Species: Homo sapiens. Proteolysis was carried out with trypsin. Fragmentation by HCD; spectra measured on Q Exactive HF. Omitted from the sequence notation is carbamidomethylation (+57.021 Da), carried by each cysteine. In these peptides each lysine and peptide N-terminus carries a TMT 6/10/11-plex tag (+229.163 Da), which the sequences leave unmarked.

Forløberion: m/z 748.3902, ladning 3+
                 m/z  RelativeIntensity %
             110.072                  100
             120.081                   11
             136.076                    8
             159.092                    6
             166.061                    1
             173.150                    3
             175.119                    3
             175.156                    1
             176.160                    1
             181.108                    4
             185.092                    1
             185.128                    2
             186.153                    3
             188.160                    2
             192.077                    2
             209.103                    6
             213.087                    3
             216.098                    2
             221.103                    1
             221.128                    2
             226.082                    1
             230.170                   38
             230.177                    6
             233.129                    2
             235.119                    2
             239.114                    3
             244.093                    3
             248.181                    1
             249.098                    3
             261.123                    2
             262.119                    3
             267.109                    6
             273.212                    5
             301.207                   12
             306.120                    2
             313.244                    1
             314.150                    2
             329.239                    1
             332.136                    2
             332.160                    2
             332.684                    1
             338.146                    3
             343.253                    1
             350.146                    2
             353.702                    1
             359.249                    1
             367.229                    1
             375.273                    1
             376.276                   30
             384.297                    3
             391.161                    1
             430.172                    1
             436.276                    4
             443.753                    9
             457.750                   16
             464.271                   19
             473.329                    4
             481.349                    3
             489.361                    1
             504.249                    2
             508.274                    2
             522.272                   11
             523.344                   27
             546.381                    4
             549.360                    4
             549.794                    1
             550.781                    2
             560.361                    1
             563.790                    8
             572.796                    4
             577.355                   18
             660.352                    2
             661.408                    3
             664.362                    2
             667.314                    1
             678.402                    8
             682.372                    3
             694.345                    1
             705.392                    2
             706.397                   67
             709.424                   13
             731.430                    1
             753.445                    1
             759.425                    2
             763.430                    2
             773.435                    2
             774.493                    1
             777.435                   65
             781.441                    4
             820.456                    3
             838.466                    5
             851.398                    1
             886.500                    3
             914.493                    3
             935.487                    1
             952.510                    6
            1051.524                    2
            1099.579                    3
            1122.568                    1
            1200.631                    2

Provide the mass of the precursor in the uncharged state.
Applying (m/z − 1.00728) × 3 yields 2242.149 Da.

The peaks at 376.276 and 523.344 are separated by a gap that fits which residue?
The gap equals 147.068 and corresponds to phenylalanine (F), which has a residue mass of 147.068.

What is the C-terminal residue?
Lysine, symbol K.

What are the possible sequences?
AYLEAHETFNEWFK [0.99]

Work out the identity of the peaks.
110.072 = imm H | 120.081 = imm F | 136.076 = imm Y | 159.092 = imm W | 181.108 = AH-CO internal | 209.103 = AH internal | 216.098 = NE-CO internal | 226.082 = NE-H2O internal | 230.170 = tag ion | 239.114 = HE-CO internal | 244.093 = NE internal | 249.098 = HE-H2O internal | 262.119 = FN internal | 267.109 = HE internal | 273.212 = a_1 | 301.207 = b_1 | 338.146 = EAH internal | 359.249 = y_1-NH3 | 376.276 = y_1 | 391.161 = FNE internal | 430.172 = NEW internal | 436.276 = a_2 | 457.750 = b_6 2+ | 464.271 = b_2 | 522.272 = b_7 2+ | 523.344 = y_2 | 549.360 = a_3 | 563.790 = b_8-H2O 2+ | 572.796 = b_8 2+ | 577.355 = b_3 | 678.402 = a_4 | 694.345 = b_10-H2O 2+ | 706.397 = b_4 | 709.424 = y_3 | 759.425 = b_5-H2O | 777.435 = b_5 | 820.456 = y_4-H2O | 838.466 = y_4 | 886.500 = a_6 | 914.493 = b_6 | 935.487 = y_5-NH3 | 952.510 = y_5 | 1099.579 = y_6 | 1200.631 = y_7

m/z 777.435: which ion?
Peak m/z 777.435 -> b_5: the first 5 residues (AYLEA), charge 1+.

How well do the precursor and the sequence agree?
Compared with the calculated m/z (748.3894), the error amounts to +1.0 ppm.

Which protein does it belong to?
Nuclear pore complex protein Nup107 (NUP107, P57740), residues 752 to 765.

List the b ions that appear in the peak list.
b1, b2, b3, b4, b5, b6, b7 and b8.